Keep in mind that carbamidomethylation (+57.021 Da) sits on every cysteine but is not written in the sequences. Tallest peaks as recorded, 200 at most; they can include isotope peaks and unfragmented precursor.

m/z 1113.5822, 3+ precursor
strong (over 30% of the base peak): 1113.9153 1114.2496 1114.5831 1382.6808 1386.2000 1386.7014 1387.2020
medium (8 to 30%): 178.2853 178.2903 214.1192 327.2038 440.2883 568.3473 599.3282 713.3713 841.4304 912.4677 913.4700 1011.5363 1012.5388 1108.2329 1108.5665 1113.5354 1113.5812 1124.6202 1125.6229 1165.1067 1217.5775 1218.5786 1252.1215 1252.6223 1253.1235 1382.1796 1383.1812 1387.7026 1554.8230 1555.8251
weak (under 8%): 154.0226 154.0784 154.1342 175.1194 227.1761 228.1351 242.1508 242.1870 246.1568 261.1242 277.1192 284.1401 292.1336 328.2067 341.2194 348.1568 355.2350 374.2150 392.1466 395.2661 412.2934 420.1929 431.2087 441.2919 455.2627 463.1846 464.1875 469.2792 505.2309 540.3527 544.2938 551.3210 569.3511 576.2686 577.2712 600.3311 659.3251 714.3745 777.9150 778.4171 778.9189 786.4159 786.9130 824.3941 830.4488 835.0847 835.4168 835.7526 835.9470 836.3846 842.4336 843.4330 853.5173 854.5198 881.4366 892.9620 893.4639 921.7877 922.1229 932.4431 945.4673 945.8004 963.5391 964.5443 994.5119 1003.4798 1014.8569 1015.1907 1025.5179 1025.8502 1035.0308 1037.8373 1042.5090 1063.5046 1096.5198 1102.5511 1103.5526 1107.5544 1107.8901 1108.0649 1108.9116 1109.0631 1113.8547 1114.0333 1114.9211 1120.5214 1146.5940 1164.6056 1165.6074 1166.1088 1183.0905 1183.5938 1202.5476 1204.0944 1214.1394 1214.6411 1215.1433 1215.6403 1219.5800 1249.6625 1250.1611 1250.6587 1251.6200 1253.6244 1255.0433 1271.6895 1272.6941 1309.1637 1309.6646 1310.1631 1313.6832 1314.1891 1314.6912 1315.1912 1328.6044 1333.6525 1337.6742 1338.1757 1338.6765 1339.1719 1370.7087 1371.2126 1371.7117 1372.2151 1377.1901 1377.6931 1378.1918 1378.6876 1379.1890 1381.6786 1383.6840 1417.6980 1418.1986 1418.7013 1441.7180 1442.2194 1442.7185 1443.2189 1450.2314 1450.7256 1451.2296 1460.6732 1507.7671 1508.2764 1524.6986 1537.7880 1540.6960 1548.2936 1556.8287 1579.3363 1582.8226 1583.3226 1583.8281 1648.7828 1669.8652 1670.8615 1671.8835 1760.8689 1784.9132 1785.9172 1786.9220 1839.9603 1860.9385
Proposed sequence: VNILQPGPGVGGHCIAVDPWFIVAQNPQQAR 0.99
PTMs: only the fixed ones
Theoretical neutral mass: 3337.7142 Da
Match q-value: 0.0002
Protein match: UDP-N-acetyl-D-mannosamine dehydrogenase (wecC, P67066)
Measured neutral mass: 3337.725 Da
Residues the ladder does not order: V1-N2, P8-I15, A16-D18, P19-W20, P27-Q28
Annotated peaks:
parent^3 iso2: 1114.2496
parent^3 iso1: 1113.9153
parent^3 iso3: 1114.5831
y26^2 iso1: 1386.7014
y26^2 iso2: 1387.2020
y26^2: 1386.2000
parent^3: 1113.5812
y8: 912.4677
y26^2 iso3: 1387.7026
y23-NH3^2: 1252.1215
y23-NH3^2 iso1: 1252.6223
b3: 327.2038
y9: 1011.5363
y13: 1554.8230
b2: 214.1192
y5: 599.3282
b21^2 iso1: 1108.5665
b5: 568.3473
y13 iso1: 1555.8251
y10: 1124.6202
y6: 713.3713
y7: 841.4304
y23-NH3^2 iso2: 1253.1235
y8 iso1: 913.4700
y9 iso1: 1012.5388
b22^2 iso1: 1165.1067
b4: 440.2883
y10 iso1: 1125.6229
b22^2 iso2: 1165.6074
y23-H2O^2: 1251.6200
y11: 1271.6895
y27-NH3^2 iso1: 1442.2194
y13^2: 777.9150
b23^2 iso1: 1214.6411
y13^2 iso1: 778.4171
b26^2 iso1: 1371.2126
b22^2: 1164.6056
b23^2 iso2: 1215.1433
y24^2 iso1: 1309.6646
y26-H2O^2 iso2: 1378.1918
b21^2: 1108.0649
y27-NH3^2 iso2: 1442.7185
y27-NH3^2: 1441.7180
b18 iso1: 1785.9172
y13 iso2: 1556.8287
b26^2 iso2: 1371.7117
parent^2: 1669.8652
y11 iso1: 1272.6941
b18: 1784.9132
y7 iso1: 842.4336
b18^2 iso1: 893.4639
b5-NH3: 551.3210
y23-NH3^2 iso3: 1253.6244
y27^2 iso1: 1450.7256
y1: 175.1194
y6 iso1: 714.3745
y27^2 iso2: 1451.2296
b5 iso1: 569.3511
y24^2 iso2: 1310.1631
internal NIL: 341.2194
y25^2 iso1: 1338.1757
b21^2 iso2: 1109.0631
y5 iso1: 600.3311
b23^2: 1214.1394
internal ILQ: 355.2350
internal LQ: 242.1508
y26-H2O^2 iso3: 1378.6876
b22^2 iso3: 1166.1088
b3 iso1: 328.2067
y27-NH3^2 iso3: 1443.2189
y2: 246.1568
y26-H2O^2 iso1: 1377.6931
internal PWF: 431.2087
b18 iso2: 1786.9220
b26^2: 1370.7087
b18^2: 892.9620
b26^2 iso3: 1372.2151
internal PW: 284.1401
b25^2: 1313.6832
a5: 540.3527
internal PWFI: 544.2938
b4 iso1: 441.2919
internal NILQ: 469.2792
y24^2: 1309.1637
y25^2 iso3: 1339.1719
b23^2 iso3: 1215.6403
b30^2: 1582.8226
b30^2 iso1: 1583.3226
y27^2: 1450.2314
y16: 1839.9603
b30^2 iso2: 1583.8281
b20-H2O^2: 1025.5179
internal NI: 228.1351
y25^2: 1337.6742
y13-NH3: 1537.7880
internal IL: 227.1761
y7 iso2: 843.4330
y25^2 iso2: 1338.6765
a4: 412.2934
b24^2: 1249.6625
y26-H2O^2: 1377.1901
y9-NH3: 994.5119
y3: 374.2150
y13^2 iso2: 778.9189
Probable second peptide in the scan: IDFEAPYPPLANGGFICYGEYPNIQHNLK, 3+, precursor 1113.21. Ions: b4 505.2309, b5 576.2686, b7 836.3846, y8 963.5391

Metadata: The specimen is from Escherichia coli. Sample details: fraction: peptide SEC fraction 6. Enzyme: trypsin. Run on Orbitrap Fusion Lumos, fragmented with HCD.